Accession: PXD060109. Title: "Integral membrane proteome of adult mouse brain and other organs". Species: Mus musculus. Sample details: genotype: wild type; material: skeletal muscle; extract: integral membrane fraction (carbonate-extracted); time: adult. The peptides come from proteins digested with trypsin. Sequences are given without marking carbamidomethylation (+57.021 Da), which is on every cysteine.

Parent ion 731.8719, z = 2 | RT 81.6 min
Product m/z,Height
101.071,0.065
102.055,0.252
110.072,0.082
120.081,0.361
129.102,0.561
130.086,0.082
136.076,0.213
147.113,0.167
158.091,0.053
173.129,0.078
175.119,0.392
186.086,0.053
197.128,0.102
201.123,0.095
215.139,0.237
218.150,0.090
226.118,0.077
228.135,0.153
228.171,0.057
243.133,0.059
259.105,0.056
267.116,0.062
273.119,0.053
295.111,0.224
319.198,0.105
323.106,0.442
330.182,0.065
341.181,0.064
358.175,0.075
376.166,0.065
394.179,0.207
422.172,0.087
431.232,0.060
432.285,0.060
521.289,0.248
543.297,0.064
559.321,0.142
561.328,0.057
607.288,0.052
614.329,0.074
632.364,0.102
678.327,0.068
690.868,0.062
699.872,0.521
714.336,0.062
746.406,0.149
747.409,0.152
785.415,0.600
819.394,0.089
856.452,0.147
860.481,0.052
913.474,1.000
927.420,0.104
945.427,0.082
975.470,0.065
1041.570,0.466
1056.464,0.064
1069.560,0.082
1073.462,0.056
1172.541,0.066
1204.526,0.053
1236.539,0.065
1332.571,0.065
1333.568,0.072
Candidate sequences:
1. [+27.9949]-M[+15.9949]FVKGAPEGVIDR [0.65]
2. something unlisted [0.35]
Observed mass: 1461.729 Da
Ions assigned:
E immonium	102.055
F immonium	120.081
y1-NH3	158.091
y1	175.119
int(GAP)	226.118
int(VK)	228.171
b2-CH4SO	259.105
y2-NH3	273.119
a2	295.111
b2	323.106
b3-CH4SO	358.175
a3	394.179
b3	422.172
y10 2+	521.289
y5	559.321
b5	607.288
b6-CH4SO	614.329
b6	678.327
precursor-CH4SO 2+	699.872
y7	785.415
y8	856.452
y9	913.474
y10	1041.570